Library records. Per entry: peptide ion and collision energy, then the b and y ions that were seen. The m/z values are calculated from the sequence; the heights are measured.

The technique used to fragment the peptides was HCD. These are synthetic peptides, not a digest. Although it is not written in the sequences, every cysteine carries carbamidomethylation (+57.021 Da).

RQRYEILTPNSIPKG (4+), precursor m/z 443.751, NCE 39
pk 367.191 999 [b5++], pk 301.187 765 [y3], pk 480.275 425 [b7++], pk 423.733 397 [b6++], pk 530.799 356 [b8++], pk 204.134 281 [y2]
pk 636.346 113 [b10++], pk 221.138 52 [b3++], pk 666.364 47 [y12++], pk 501.303 40 [y5], pk 615.346 38 [y6], pk 356.703 36 [y7++]
pk 679.862 33 [b11++], pk 414.271 29 [y4], pk 712.399 28 [y7], pk 846.458 27 [b6], pk 579.325 23 [b9++], pk 302.669 21 [b4++]
pk 733.374 20 [b5], pk 151.097 16 [y3++], pk 354.201 16 [b8+++], pk 441.268 12 [b3], pk 463.769 11 [y9++], pk 285.167 11 [b2]

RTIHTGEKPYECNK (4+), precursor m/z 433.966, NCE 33
pk 371.240 999 [b3], pk 810.345 676 [y6], pk 254.653 459 [b4++], pk 613.280 337 [y10++], pk 550.229 283 [y4], pk 508.299 273 [b4]
pk 713.292 265 [y5], pk 405.676 249 [y6++], pk 398.209 222 [b7++], pk 421.186 215 [y3], pk 305.177 190 [b5++], pk 147.113 184 [y1]
pk 562.756 183 [y9++], pk 258.156 166 [b2], pk 261.156 120 [y2], pk 795.411 108 [b7], pk 529.584 106 [b13+++]

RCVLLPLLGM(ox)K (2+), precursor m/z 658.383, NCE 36
pk 642.376 999 [b5], pk 852.512 721 [b7], pk 1022.618 334 [b9], pk 965.596 290 [b8], pk 147.113 254 [y1], pk 529.292 208 [b4]
pk 351.170 204 [y3], pk 370.218 199 [b6++], pk 294.148 131 [y2], pk 674.391 96 [y6], pk 464.254 69 [y4], pk 321.691 63 [b5++]
pk 426.760 43 [b7++], pk 416.207 43 [b3], pk 739.428 40 [b6], pk 511.813 24 [b9++], pk 483.302 22 [b8++], pk 317.139 21 [b2]
pk 1169.653 21 [b10], pk 787.475 6 [y7], pk 580.333 6 [y10++], pk 577.338 6 [y5]

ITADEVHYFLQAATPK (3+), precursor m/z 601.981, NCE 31
pk 244.166 999 [y2], pk 845.925 737 [y15++], pk 795.402 635 [y14++], pk 215.139 408 [b2], pk 588.314 351 [y10++], pk 875.499 283 [y8]
pk 1038.562 256 [y9], pk 345.213 212 [y3], pk 1175.621 184 [y10], pk 147.113 184 [y1], pk 759.883 164 [y13++], pk 728.430 147 [y7]
pk 702.370 146 [y12++], pk 615.346 141 [y6], pk 637.848 124 [y11++], pk 487.287 124 [y5]

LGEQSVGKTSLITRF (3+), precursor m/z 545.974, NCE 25
pk 761.915 999 [y14++], pk 604.854 498 [y11++], pk 536.319 478 [y4], pk 511.803 309 [y9++], pk 668.883 292 [y12++], pk 733.404 279 [y13++]
pk 423.235 252 [y3], pk 171.113 248 [b2], pk 649.403 172 [y5], pk 561.338 170 [y10++], pk 300.155 163 [b3], pk 736.435 138 [y6]
pk 428.214 115 [b4], pk 837.483 86 [y7], pk 494.259 74 [b10++], pk 450.743 64 [b9++], pk 550.801 61 [b11++], pk 268.663 56 [y4++]
pk 325.205 47 [y5++], pk 614.314 46 [b6], pk 166.086 41 [y1], pk 483.293 41 [y8++], pk 987.511 32 [b10], pk 515.246 32 [b5]
pk 799.431 30 [b8], pk 400.219 29 [b8++], pk 419.245 29 [y7++], pk 322.187 29 [y2], pk 1022.599 25 [y9], pk 1100.595 23 [b11]
pk 607.343 21 [b12++], pk 368.721 21 [y6++], pk 671.336 16 [b7], pk 735.917 15 [b14++], pk 900.479 11 [b9], pk 1121.668 5 [y10]
pk 657.867 5 [b13++], pk 1208.700 4 [y11], pk 965.578 4 [y8]